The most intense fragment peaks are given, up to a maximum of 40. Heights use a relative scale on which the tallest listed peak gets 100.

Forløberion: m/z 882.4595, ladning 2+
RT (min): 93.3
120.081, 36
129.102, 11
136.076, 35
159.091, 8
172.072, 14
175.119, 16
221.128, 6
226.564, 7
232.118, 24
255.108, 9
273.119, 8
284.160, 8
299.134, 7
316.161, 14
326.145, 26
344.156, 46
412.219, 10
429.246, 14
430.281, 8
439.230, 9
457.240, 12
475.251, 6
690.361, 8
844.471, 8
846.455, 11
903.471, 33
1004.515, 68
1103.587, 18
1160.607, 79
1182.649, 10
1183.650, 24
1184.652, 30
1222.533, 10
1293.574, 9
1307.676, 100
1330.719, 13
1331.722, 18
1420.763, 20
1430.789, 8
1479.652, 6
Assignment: SGAGAIFGVTGGVMEAALR
Estimated confidence: 99%
Mods: none | Calculated mass: 1762.9036 Da | Explained intensity: 66% | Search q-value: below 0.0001 | Source protein: Hydrogenase, Fe-only (Ferpe_0291, H9UA89) | Position in protein: 410-428 | Protein's organism: Fervidobacterium pennivorans | Neutral mass: 1762.904 Da | Termini: one end was not made by the enzyme
Peak assignments:
120.081, 36 "imm(F)"
129.102, 11 "unassigned"
136.076, 35 "unassigned"
159.091, 8 "unassigned"
172.072, 14 "unassigned"
175.119, 16 "y1"
221.128, 6 "unassigned"
226.564, 7 "unassigned"
232.118, 24 "unassigned"
255.108, 9 "b4-H2O"
273.119, 8 "b4"
284.160, 8 "unassigned"
299.134, 7 "unassigned"
316.161, 14 "a5"
326.145, 26 "b5-H2O"
344.156, 46 "b5"
412.219, 10 "unassigned"
429.246, 14 "a6"
430.281, 8 "y4"
439.230, 9 "b6-H2O"
457.240, 12 "b6"
475.251, 6 "unassigned"
690.361, 8 "y6"
844.471, 8 "unassigned"
846.455, 11 "y8"
903.471, 33 "y9"
1004.515, 68 "y10"
1103.587, 18 "y11"
1160.607, 79 "y12"
1182.649, 10 "unassigned"
1183.650, 24 "unassigned"
1184.652, 30 "unassigned"
1222.533, 10 "unassigned"
1293.574, 9 "unassigned"
1307.676, 100 "y13"
1330.719, 13 "unassigned"
1331.722, 18 "unassigned"
1420.763, 20 "y14"
1430.789, 8 "unassigned"
1479.652, 6 "unassigned"

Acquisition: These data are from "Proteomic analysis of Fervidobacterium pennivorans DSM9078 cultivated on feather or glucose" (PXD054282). Organism: Fervidobacterium pennivorans DSM 9078. Proteins were subjected to digestion with trypsin. Acquisition was done on Orbitrap Exploris 480.